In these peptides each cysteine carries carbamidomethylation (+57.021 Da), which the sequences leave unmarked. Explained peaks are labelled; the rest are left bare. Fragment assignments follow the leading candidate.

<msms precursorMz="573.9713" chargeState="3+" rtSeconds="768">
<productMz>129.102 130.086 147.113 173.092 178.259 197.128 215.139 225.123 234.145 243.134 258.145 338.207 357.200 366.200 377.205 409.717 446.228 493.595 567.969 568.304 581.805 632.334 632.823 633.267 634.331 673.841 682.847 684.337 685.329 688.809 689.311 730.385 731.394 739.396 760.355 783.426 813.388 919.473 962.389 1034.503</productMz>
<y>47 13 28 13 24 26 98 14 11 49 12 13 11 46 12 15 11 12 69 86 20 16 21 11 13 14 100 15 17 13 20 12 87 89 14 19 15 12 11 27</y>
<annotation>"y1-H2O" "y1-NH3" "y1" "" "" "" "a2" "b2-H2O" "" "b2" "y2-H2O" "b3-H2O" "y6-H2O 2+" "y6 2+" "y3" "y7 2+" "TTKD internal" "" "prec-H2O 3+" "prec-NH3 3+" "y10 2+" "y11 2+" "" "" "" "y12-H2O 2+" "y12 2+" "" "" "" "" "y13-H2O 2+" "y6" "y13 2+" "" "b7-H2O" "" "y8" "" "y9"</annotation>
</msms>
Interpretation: ELITTKDTSPEKTEK (99%)
Calculated mass: 1718.8938 Da; Explained intensity: 80%; Bonds covered: 10 of 14; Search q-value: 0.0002

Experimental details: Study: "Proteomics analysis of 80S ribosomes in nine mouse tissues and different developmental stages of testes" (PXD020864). The analysed material came from Mus musculus. Recorded for this sample: material: brain; time: adult; extract: 80S ribosome (monosome) proteins. Digest: trypsin. Instrument = Orbitrap Fusion Lumos; fragmentation = HCD.